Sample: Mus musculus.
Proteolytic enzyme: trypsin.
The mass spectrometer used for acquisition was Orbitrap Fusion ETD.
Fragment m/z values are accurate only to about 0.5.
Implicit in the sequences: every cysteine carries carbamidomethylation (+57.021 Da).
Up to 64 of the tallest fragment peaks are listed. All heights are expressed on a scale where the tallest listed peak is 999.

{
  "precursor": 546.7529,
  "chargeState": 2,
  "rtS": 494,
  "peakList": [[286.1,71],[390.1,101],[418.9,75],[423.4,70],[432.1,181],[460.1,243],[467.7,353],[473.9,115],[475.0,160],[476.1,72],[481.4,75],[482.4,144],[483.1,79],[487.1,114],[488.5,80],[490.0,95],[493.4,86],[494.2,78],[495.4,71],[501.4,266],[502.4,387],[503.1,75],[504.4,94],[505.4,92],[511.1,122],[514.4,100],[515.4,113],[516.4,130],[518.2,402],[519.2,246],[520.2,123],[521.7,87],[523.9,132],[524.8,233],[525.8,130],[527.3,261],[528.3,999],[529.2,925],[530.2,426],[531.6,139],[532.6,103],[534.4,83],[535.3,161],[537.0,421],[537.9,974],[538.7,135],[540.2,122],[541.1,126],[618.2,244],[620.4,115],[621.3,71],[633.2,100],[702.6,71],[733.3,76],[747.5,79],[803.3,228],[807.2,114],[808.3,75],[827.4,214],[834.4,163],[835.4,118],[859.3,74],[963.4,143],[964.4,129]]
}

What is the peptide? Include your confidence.
ASMGQASPESK
Assignment confidence: very strong, 99%
Could also be: n/a

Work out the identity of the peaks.
537.9 p-18(2+), 467.7 y9(2+), 618.2 y6, 460.1 y4, 803.3 y8, 475.0 b5, 633.2 b7, 859.3 b9

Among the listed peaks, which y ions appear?
y4, y6, y8 and y9.

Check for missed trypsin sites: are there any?
Count: 0.